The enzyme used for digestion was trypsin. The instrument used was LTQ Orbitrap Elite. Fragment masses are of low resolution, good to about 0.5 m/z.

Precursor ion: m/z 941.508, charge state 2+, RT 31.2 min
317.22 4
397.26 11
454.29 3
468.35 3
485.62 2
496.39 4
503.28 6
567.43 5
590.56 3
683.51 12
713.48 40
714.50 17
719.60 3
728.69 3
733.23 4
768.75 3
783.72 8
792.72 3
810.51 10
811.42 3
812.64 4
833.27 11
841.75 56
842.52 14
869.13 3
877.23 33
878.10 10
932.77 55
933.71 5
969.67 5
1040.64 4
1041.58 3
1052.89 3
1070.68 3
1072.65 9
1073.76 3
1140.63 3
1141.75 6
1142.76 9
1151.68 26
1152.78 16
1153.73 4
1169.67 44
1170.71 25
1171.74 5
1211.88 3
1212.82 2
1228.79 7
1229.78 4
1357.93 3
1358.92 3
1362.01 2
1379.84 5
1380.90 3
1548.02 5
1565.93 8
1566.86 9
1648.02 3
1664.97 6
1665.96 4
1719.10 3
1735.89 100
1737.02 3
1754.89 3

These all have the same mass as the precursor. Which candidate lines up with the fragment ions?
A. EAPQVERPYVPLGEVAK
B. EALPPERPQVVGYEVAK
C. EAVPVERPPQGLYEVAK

It is A, EAPQVERPYVPLGEVAK. Matched b and y ions: 21 for A, 9 for B and 12 for C.

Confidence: 0.99
Fragment annotation: 317.22 -> y3, 454.29 -> b8^2+, 503.28 -> y5, 713.48 -> y7, 714.50 -> y7 isotope, 783.72 -> b14^2+, 810.51 -> b7, 811.42 -> b7 isotope, 812.64 -> y8, 841.75 -> y15^2+, 877.23 -> y16^2+, 932.77 -> parent-18^2+, 1070.68 -> b9, 1072.65 -> y10, 1073.76 -> y10 isotope, 1141.75 -> a10, 1151.68 -> b10-18, 1152.78 -> b10-18 isotope, 1169.67 -> b10, 1170.71 -> b10 isotope, 1228.79 -> y11, 1229.78 -> y11 isotope, 1357.93 -> y12, 1358.92 -> y12 isotope, 1379.84 -> b12, 1380.90 -> b12 isotope, 1565.93 -> b14, 1566.86 -> y14-18, 1648.02 -> b15-17, 1735.89 -> b16, 1737.02 -> b16 isotope